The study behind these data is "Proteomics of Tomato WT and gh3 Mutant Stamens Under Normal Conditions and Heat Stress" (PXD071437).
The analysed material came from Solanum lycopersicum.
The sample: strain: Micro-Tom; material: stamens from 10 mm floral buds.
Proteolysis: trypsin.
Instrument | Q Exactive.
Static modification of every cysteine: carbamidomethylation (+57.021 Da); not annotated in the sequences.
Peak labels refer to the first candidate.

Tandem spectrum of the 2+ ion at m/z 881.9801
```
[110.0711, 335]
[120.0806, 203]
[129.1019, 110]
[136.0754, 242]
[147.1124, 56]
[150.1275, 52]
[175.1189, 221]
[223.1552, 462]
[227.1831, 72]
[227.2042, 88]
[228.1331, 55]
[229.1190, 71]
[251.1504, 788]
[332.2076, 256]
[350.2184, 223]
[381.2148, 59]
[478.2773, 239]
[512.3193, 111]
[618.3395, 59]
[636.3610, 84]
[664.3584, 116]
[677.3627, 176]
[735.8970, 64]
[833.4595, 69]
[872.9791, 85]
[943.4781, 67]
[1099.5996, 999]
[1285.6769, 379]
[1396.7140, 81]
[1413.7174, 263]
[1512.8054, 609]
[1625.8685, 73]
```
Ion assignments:
175.1189	y1 +R
1099.5996	y9
1285.6769	y10 +W
1512.8054	y12 +VQ
251.1504	b2 +HL
350.2184	b3 +V
478.2773	b4 +Q
664.3584	b5 +W
1396.7140	y11-NH3
332.2076	b3-H2O
223.1552	a2
636.3610	a5
872.9791	precursor-H2O 2+
228.1331	int. VQ
110.0711	H immonium
Candidate peptides:
  HLVQWPIEELETLR, 0.90
Elemental formula: C81H127N21O23 | Calculated mass: 1761.9414 Da | Precursor mass error: +2.4 ppm | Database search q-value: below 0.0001 | From protein: Beta-fructofuranosidase (A0A3Q7IMP2) | Taxon: Solanum lycopersicum